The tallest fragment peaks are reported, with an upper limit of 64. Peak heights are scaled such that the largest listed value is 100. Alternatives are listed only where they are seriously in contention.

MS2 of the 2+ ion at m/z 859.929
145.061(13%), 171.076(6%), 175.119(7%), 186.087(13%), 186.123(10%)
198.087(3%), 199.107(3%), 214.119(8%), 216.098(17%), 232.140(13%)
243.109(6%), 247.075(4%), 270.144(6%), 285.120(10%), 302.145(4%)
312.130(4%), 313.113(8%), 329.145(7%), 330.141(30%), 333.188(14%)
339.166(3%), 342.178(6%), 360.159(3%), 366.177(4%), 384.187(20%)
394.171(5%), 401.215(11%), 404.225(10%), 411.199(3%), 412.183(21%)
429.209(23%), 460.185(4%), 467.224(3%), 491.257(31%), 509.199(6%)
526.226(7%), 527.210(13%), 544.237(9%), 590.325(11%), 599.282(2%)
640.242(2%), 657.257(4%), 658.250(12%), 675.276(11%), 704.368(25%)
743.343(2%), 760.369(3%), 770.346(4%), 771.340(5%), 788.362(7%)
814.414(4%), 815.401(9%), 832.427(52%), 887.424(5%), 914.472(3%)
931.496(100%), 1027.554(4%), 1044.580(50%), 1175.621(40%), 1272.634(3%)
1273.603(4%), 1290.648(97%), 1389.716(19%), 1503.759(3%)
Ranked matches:
- SGANVDMIVQNVSATGR: 0.99
Mods: none | Calculated monoisotopic mass: 1717.8417 Da | Share of listed intensity explained: 90% | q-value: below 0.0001 | Protein match: Aspartate kinase (NMQ05_13965, A0ACD4B3Z8) | Residues: 296-312 | Neutral mass: 1717.843 Da
Annotation:
mz,ion
145.061,b2
175.119,y1
186.087,internal AN
186.123,internal NV-CO
198.087,b3-H2O
214.119,internal NV
216.098,b3
232.140,y2
243.109,internal QN
247.075,internal DM
302.145,a4
312.130,b4-H2O
313.113,b4-NH3
329.145,internal NVD
330.141,b4
333.188,y3
342.178,internal VQN
360.159,internal DMI
401.215,a5
404.225,y4
411.199,b5-H2O
412.183,b5-NH3
429.209,b5
460.185,internal NVDM
491.257,y5
526.226,b6-H2O
527.210,b6-NH3
544.237,b6
590.325,y6
658.250,b7-NH3
675.276,b7
704.368,y7
760.369,a8
770.346,b8-H2O
771.340,b8-NH3
788.362,b8
814.414,y8-H2O
815.401,y8-NH3
832.427,y8
887.424,b9
914.472,y9-NH3
931.496,y9
1027.554,y10-NH3
1044.580,y10
1175.621,y11
1272.634,y12-H2O
1290.648,y12
1389.716,y13
1503.759,y14

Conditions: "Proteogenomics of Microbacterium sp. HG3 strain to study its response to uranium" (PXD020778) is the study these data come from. The material is from Microbacterium sp. Sample conditions: strain: HG3. The digesting enzyme was trypsin. The instrument was Q Exactive HF.